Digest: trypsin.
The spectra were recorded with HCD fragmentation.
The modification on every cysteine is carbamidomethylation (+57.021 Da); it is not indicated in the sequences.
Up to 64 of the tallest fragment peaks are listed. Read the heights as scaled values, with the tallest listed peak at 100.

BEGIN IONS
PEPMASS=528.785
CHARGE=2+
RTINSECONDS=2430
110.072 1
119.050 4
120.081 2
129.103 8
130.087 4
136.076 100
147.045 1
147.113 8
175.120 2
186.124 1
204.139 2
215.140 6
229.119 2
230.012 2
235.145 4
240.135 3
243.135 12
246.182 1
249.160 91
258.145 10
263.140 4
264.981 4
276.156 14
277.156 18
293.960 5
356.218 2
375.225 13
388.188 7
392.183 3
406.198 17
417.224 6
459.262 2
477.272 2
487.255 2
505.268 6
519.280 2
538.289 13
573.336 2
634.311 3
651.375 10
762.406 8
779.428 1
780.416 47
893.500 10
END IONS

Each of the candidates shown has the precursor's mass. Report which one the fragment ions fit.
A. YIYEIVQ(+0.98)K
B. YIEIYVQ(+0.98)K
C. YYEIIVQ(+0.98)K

Choice B (YIEIYVQ(+0.98)K). Count the b and y ions that match: 6 for A, 10 for B and 4 for C.

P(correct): 99%
What each peak is: 136.08 is Y immonium | 249.16 is a2 | 780.42 is y6 | 277.16 is b2 | 406.20 is b3 | 276.16 is y2 | 538.29 is y4 | 375.23 is y3 | 243.14 is int IE | 651.38 is y5 | 258.15 is y2-H2O | 893.50 is y7 | 762.41 is y6-H2O | 147.11 is y1 | 129.10 is y1-H2O | 388.19 is b3-H2O | 505.27 is int EIYV | 215.14 is int IE-CO | 263.14 is int YV | 130.09 is y1-NH3 | 235.15 is int YV-CO | 392.18 is int YVQ(+0.98) | 356.22 is int IEI | 229.12 is int VQ(+0.98) | 519.28 is b4